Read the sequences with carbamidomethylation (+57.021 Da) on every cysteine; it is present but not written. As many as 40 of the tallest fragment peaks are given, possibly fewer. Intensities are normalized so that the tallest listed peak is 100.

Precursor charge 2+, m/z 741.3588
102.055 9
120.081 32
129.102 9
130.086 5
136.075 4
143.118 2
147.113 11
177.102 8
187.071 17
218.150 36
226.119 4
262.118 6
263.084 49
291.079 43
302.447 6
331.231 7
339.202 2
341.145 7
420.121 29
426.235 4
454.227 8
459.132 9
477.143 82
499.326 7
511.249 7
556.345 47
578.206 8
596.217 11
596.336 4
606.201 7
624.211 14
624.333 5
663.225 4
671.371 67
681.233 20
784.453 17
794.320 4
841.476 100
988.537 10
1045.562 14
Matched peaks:
* 147.113 = y1
* 218.150 = y2
* 331.231 = y3
* 499.326 = y5
* 556.345 = y6
* 671.371 = y7
* 784.453 = y8
* 841.476 = y9
* 988.537 = y10
* 1045.562 = y11
* 129.102 = y1-H2O
* 130.086 = y1-NH3
* 187.071 = internal EG
* 226.119 = internal GPA
* 262.118 = internal GFG
* 339.202 = internal GPAI
* 341.145 = internal DGPA
* 102.055 = immonium E
* 120.081 = immonium F
Plausible peptides: {"CFEGFGIDGPAIAK": 0.99}
PTMs: only the fixed ones | Elemental formula: C67H100N16O20S | Calculated mass: 1480.7021 Da | Bonds covered: 10 of 13 | Protein match: Complement factor H (CFH, P08603) | Location: 959-972 | Taxon: Homo sapiens | Precursor neutral mass: 1480.703 Da

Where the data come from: Sample organism: Homo sapiens. Experimental condition: material: depleted plasma; treatment: adalimumab; clinical group: axial spondyloarthritis, responder. The protease used was trypsin. The peptides were measured on Q Exactive HF.